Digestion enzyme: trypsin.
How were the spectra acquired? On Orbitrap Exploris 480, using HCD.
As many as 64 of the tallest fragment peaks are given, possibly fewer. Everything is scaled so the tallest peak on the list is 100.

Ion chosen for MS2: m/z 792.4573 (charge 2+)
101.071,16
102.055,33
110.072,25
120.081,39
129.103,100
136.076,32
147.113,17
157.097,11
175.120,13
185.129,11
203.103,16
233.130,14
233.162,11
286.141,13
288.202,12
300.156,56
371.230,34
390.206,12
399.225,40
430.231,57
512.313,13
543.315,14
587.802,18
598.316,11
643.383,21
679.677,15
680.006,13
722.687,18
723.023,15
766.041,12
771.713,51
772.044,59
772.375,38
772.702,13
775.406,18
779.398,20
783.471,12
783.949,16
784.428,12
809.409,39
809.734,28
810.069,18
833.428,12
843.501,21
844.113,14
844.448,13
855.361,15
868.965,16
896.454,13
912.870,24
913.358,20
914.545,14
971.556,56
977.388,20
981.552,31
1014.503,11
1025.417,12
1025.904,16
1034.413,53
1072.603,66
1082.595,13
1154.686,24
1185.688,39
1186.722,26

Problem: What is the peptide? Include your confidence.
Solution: LADVLTGATAKLPADK
Conf.: 99%
Competing matches: none found

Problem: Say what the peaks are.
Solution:
* 147.113 = y(1)
* 430.231 = y(4)
* 543.315 = y(5)
* 843.501 = y(8)
* 971.556 = y(10)
* 1072.603 = y(11)
* 1185.688 = y(12)
* 185.129 = b(2)
* 300.156 = b(3)
* 399.225 = b(4)
* 512.313 = b(5)
* 1154.686 = b(12)
* 129.103 = y(1)-H2O
* 371.230 = a(4)
* 783.949 = precursor-NH3 2+
* 286.141 = internal-ADV

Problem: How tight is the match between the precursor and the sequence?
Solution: Theoretical m/z = 792.4538, thus error = +4.4 ppm.

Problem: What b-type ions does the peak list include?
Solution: b2, b3, b4, b5 and b12.

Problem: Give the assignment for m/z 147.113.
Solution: The ion observed at m/z 147.113 is y(1). It represents the last residue (K), charge 1+.

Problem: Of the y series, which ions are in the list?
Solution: y1, y4, y5, y8, y10, y11 and y12.